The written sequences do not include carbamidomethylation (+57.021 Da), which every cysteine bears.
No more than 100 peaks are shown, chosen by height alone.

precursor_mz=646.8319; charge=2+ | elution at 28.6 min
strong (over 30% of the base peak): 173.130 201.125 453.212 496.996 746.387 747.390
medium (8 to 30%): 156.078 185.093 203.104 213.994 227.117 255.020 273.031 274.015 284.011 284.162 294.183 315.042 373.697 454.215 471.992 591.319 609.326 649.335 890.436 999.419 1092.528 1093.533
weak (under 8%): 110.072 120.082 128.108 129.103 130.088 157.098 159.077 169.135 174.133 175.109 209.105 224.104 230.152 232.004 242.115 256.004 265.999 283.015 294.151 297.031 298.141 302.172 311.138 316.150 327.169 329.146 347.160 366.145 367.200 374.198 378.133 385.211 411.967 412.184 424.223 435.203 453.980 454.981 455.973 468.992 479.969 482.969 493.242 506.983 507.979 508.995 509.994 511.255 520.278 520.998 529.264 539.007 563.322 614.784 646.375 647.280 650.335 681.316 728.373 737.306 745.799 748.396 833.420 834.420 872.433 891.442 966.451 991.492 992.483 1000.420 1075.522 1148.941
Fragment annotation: 110.072: imm. H; 156.078: y1; 157.098: int. SP-CO; 159.077: int. TG; 173.130: a2; 174.133: a2+i; 175.109: int. TT-CO; 185.093: int. SP; 201.125: b2; 203.104: int. TT; 209.105: y2-H2O; 224.104: int. GSP-H2O; 227.117: y2; 242.115: int. GSP; 284.162: b3-H2O; 294.183: int. PPV; 298.141: int. PEA; 302.172: b3; 347.160: int. TTGS; 373.697: y7(2+); 374.198: y7(2+)+i; 385.211: b4-H2O; 435.203: y4-H2O; 453.212: y4; 454.215: y4+i; 520.278: int. PPVPE; 529.264: b6-H2O; 591.319: int. PPVPEA; 649.335: y6; 650.335: y6+i; 728.373: y7-H2O; 746.387: y7; 747.390: y7+i; 748.396: y7+2i; 833.420: y8; 834.420: y8+i; 872.433: y9-H2O; 890.436: y9; 891.442: y9+i; 991.492: y10
Peptide: TVTTGSPPVPEAH
Certainty: 99%
Could also be: none found
Formula: C56H89N15O20 | Calculated mass: 1291.6408 Da | Precursor mass error: +6.5 ppm | Intensity explained: 61% | Protein match: CD164 sialomucin-like 2 protein (CD164L2, Q6UWJ8) | Taxon: Homo sapiens | Order not fixed by the main ion series: T1-V2, P8-V9, P10-E11

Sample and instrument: This sample is of Homo sapiens origin. The technique used to fragment the peptides was HCD.